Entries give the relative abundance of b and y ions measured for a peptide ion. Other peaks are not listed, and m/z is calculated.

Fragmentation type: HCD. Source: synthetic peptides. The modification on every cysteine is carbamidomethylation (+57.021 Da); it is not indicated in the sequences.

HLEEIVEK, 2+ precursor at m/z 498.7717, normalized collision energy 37
mz=509.235 int=100 <b4>
mz=251.150 int=89 <b2>
mz=622.320 int=67 <b5>
mz=147.113 int=61 <y1>
mz=276.155 int=26 <y2>
mz=380.193 int=21 <b3>
mz=375.224 int=20 <y3>
mz=721.388 int=15 <b6>
mz=746.393 int=10 <y6>
mz=859.477 int=7 <y7>
mz=488.308 int=6 <y4>
mz=850.430 int=3 <b7>
mz=617.350 int=3 <y5>

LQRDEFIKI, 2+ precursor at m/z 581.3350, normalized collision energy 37
mz=789.389 int=100 <b6>
mz=642.321 int=61 <b5>
mz=902.473 int=42 <b7>
mz=260.197 int=33 <y2>
mz=513.278 int=13 <b4>
mz=524.793 int=8 <y8++>
mz=1030.568 int=7 <b8>
mz=398.251 int=5 <b3>
mz=242.150 int=4 <b2>
mz=920.520 int=4 <y7>
mz=132.102 int=4 <y1>
mz=1048.579 int=2 <y8>
mz=321.664 int=2 <b5++>

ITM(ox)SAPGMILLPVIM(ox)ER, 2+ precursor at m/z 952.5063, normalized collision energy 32
mz=1384.769 int=100 <y12>
mz=760.402 int=63 <y6>
mz=986.570 int=24 <y8>
mz=873.486 int=17 <y7>
mz=520.244 int=14 <b5>
mz=1099.654 int=14 <y9>
mz=175.119 int=13 <y1>
mz=449.206 int=10 <b4>
mz=215.139 int=8 <b2>
mz=362.174 int=6 <b3>
mz=1542.838 int=6 <y14>
mz=1287.716 int=5 <y11>
mz=1455.806 int=5 <y13>
mz=1230.695 int=4 <y10>
mz=692.888 int=4 <y12++>
mz=564.281 int=4 <y4>
mz=451.197 int=4 <y3>
mz=805.358 int=3 <b8>
mz=304.162 int=3 <y2>
mz=918.442 int=3 <b9>
mz=663.349 int=2 <y5>
mz=1031.526 int=2 <b10>
mz=728.407 int=1 <y13++>